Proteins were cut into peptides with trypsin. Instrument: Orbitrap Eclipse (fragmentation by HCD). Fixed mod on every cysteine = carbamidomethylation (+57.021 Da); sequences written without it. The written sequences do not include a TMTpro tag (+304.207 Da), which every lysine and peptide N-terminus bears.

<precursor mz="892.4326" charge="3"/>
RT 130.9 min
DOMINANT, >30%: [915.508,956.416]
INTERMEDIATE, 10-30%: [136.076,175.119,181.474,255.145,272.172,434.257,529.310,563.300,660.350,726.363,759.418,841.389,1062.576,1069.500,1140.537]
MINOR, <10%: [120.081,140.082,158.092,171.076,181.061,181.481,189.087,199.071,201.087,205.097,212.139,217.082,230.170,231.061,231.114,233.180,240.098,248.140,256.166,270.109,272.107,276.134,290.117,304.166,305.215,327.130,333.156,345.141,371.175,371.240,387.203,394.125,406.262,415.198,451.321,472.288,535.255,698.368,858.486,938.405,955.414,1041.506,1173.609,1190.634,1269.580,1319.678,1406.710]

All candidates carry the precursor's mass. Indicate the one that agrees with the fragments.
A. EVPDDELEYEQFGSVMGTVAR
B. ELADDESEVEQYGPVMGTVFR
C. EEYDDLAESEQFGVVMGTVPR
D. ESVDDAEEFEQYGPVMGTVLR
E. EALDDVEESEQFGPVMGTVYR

Option C, EEYDDLAESEQFGVVMGTVPR. A count of matched b and y ions gives 2 for A, 2 for B, 21 for C, 2 for D and 3 for E.

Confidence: 0.99
Peaks accounted for: 120.081 imm(F), 136.076 imm(Y), 158.092 y1-NH3, 175.119 y1, 189.087 ES-CO internal, 199.071 ES-H2O internal, 201.087 AE internal, 205.097 FG internal, 217.082 ES internal, 231.061 DD internal, 231.114 VM internal, 248.140 QF-CO internal, 255.145 y2-NH3, 256.166 GVV internal, 272.107 MGT-H2O internal, 272.172 y2, 276.134 QF internal, 290.117 MGT internal, 304.166 FGV internal, 305.215 tag ion, 327.130 SEQ-H2O internal, 333.156 QFG internal, 345.141 SEQ internal, 371.240 y3, 387.203 GVVM internal, 394.125 YDD internal, 406.262 a1, 434.257 b1, 472.288 y4, 529.310 y5, 563.300 b2, 660.350 y6, 698.368 a3, 726.363 b3, 759.418 y7, 841.389 b4, 858.486 y8, 915.508 y9, 938.405 b5-H2O, 956.416 b5, 1041.506 a6, 1062.576 y10, 1069.500 b6, 1140.537 b7, 1173.609 y11-NH3, 1190.634 y11, 1269.580 b8, 1319.678 y12, 1406.710 y13